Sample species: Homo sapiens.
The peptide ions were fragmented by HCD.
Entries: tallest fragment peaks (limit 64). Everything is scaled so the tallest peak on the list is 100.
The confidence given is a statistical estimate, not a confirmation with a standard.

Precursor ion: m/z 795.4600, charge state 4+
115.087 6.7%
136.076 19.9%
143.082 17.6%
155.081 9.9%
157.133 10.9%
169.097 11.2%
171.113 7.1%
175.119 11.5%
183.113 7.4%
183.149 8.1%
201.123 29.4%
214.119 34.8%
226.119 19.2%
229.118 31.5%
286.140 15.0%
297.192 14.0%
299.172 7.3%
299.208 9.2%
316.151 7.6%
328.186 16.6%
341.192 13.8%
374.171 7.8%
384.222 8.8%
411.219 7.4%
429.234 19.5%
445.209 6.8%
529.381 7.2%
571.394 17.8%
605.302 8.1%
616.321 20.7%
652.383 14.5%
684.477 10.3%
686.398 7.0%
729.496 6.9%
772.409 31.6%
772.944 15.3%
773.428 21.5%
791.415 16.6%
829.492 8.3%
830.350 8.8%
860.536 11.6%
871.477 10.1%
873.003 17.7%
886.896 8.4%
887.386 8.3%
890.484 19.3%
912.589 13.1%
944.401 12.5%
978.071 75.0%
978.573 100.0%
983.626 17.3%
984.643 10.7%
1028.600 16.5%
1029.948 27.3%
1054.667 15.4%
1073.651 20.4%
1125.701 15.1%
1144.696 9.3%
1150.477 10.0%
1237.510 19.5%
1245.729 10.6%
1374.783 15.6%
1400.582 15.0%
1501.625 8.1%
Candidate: NVQDLLLLDVTPLSLGIETAGGVMTVLIKR 90%
Molecular formula: C142H248N36O43S
Mass error: +2.0 ppm
Intensity explained: 40%
Backbone bonds with an ion: 14 of 29
Organism: Homo sapiens
Residues whose order the peaks leave open: N1-V2, Q3-V10, P12-L13, G16-I17, G21-V23, T25-V26, L27-K29
Peak annotations: y1 at 175.119; b2 at 214.119; int. DVT at 316.151; int. LDV at 328.186; int. LDVT at 429.234; y4 at 529.381; y19+++ at 652.383; y6 at 729.496; y15++ at 772.944; y16++ at 829.492; y7 at 860.536; y17++ at 873.003; y19++ at 978.071; y19++ isotope at 978.573; y20++ at 1028.600; y10 at 1073.651; y11 at 1144.696; y12 at 1245.729; y13 at 1374.783